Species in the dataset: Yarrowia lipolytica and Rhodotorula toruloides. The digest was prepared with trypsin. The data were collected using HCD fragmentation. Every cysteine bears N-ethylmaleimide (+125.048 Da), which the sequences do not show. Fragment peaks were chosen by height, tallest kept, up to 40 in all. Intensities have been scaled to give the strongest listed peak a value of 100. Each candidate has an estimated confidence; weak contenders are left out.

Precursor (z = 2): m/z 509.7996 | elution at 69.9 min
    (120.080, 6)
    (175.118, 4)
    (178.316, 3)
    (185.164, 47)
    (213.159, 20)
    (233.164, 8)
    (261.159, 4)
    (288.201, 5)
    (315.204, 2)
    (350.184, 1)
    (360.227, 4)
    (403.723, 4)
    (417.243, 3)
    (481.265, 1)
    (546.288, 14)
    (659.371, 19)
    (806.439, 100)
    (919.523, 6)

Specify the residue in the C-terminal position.
That is arginine (R).

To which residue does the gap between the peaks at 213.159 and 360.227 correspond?
The observed gap, 147.068, agrees with the residue mass of phenylalanine (F), 147.068.

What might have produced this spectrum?
VIFLEEIR
Confidence: 99%

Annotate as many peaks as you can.
175.118 (y1), 288.201 (y2), 417.243 (y3), 546.288 (y4), 659.371 (y5), 806.439 (y6), 403.723 (y6^2), 919.523 (y7), 213.159 (b2), 360.227 (b3), 185.164 (a2), 233.164 (internal-IF-CO), 261.159 (internal-IF), 120.080 (immonium F)

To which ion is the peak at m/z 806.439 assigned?
m/z 806.439 is identified as y6, representing the last 6 residues (FLEEIR), charge 1+.